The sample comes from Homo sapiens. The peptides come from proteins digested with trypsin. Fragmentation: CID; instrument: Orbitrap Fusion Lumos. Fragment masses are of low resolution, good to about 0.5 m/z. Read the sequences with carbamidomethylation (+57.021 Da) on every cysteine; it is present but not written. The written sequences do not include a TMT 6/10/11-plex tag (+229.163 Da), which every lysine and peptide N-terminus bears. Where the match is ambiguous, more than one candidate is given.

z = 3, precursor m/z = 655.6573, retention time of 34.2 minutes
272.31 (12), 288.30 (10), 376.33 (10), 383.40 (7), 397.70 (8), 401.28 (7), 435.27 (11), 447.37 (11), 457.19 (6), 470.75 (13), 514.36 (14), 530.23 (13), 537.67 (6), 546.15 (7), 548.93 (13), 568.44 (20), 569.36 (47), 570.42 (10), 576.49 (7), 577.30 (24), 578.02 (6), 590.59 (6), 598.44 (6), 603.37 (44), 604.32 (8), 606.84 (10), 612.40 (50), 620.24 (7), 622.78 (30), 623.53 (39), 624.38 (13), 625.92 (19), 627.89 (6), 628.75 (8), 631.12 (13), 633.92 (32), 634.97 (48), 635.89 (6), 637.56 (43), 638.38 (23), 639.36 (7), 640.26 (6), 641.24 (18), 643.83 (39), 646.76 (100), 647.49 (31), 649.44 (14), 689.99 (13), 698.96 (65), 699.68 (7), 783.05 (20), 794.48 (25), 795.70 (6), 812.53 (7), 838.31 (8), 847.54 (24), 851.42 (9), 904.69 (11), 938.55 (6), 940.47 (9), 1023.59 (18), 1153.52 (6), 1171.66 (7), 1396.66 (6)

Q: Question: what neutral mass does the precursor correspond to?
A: With 1.00728 as the proton mass, (m/z − 1.00728) × 3 = 1963.950 Da.

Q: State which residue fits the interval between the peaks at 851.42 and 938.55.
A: Peak-to-peak difference 87.13; matches serine (S), residue mass 87.03.

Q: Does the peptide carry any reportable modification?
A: No, none to report.

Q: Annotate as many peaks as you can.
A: b16 2+ (698.96), b14 2+ (634.97), y5 (569.36), y8 (794.48), b19 2+ (847.54), y13 2+ or b13-H2O 2+ (577.30), b18 2+ (783.05), y13-H2O 2+ (568.44), b14-H2O 2+ (625.92), y15 2+ (641.24), b11 2+ (514.36), y12 2+ or b12-H2O 2+ (548.93), b16-H2O 2+ (689.99), b10 2+ (470.75), b4 (530.23), y2 (272.31), b9 2+ (435.27), y5 isotope (570.42), b10 (940.47), y9 (851.42), b19-H2O 2+ (838.31), y8 2+ (397.70), b8 (812.53), b13 (1171.66), y3 (401.28), b16 (1396.66), y10 (938.55)

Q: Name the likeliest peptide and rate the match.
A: GAGDPGGAGASSGPGAPAEPR - 0.99